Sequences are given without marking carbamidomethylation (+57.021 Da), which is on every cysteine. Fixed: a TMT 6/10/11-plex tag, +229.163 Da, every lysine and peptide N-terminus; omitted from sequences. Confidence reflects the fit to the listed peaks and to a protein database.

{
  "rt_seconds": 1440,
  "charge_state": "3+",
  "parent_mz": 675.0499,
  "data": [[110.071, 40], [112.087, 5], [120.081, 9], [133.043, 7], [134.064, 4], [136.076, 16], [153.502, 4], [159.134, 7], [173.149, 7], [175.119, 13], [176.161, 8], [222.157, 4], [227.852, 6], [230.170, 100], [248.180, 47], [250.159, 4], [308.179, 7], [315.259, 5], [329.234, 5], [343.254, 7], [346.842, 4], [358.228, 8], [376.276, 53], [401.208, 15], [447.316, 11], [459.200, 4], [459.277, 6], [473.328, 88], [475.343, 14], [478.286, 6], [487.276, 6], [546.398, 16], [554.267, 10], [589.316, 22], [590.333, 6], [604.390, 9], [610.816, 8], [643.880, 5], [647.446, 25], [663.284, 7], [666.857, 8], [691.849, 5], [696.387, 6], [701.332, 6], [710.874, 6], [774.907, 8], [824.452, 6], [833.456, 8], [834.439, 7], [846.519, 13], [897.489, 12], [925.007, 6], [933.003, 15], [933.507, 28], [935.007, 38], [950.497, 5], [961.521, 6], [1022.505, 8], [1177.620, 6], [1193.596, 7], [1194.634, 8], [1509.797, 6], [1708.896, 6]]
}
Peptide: QEMSKDLEEVK
Assignment confidence: 99%
Modifications: only the fixed ones
Chemical formula: C79[13C]12H154N17[15N]3O28S
Theoretical neutral mass: 2022.1276 Da
Mass error: +0.1 ppm
From protein: Apolipoprotein A-I (APOA1, P02647)
Residues: 108-118
Neutral mass: 2022.128 Da
Residues whose order the peaks leave open: M3-D6, L7-E8
Matched peaks: 376.276 -> y1 | 475.343 -> y2 | 604.390 -> y3 | 846.519 -> y5 | 833.456 -> y10 2+ | 358.228 -> b1 | 487.276 -> b2 | 1177.620 -> b6 | 589.316 -> b6 2+ | 774.907 -> b9 2+ | 824.452 -> b10 2+ | 459.277 -> a2 | 230.170 -> tag ion

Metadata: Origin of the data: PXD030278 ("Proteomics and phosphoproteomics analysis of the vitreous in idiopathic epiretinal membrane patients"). Species of origin: Homo sapiens. Sample details: material: vitreous humor. Protein cleavage by trypsin. Mass spectrometer: Orbitrap Exploris 480. Fragmentation method: HCD.